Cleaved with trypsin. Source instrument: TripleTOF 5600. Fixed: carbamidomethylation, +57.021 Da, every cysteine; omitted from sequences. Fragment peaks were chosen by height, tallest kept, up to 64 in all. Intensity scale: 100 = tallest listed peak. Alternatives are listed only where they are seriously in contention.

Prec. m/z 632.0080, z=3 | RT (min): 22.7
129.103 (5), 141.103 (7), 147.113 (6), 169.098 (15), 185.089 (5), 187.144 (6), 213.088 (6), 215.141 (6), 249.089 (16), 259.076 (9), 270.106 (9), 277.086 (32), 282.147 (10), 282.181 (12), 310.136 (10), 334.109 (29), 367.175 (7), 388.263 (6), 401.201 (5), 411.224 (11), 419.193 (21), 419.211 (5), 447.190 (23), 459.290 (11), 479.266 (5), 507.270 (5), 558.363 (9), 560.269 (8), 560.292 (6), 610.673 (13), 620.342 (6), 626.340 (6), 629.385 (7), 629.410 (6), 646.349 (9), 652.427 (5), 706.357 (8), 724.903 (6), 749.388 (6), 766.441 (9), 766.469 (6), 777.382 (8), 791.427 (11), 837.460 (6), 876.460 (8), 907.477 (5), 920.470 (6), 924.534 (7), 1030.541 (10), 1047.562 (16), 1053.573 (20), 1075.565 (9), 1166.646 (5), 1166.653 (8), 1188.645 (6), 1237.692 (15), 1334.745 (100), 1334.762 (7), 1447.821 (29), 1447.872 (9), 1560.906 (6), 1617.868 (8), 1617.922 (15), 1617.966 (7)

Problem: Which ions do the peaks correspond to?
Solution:
ion	m/z
y1 +K	147.11
y4 +GAL	388.26
y5 +A	459.29
y6 +V	558.36
y7 +A	629.41
y8 +H	766.47
y10 +SA	924.53
y11 +E	1053.57
y12 +I	1166.65
y13 +A	1237.69
y14 +P	1334.75
y15 +I	1447.82
y16 +I	1560.91
y17 +G	1617.92
b2 +M(ox)E	277.09
b3 +G	334.11
b4 +I	447.19
b5 +I	560.27
y1-H2O	129.10
b2-CH4SO	213.09
b2-H2O	259.08
a2	249.09
prec-CH4SO^3+	610.67
prec-NH3^3+	626.34
int. PA-CO	141.10
int. PA	169.10
int. IPA	282.18
int. SAHA	367.18
int. AIES	401.20
int. PAIE	411.22

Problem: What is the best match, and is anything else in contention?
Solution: M(ox)EGIIPAIESAHAVAGALK (confidence 99%)

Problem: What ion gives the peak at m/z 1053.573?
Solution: You are looking at y11 at m/z 1053.573, which corresponds to the last 11 residues (ESAHAVAGALK), charge 1+.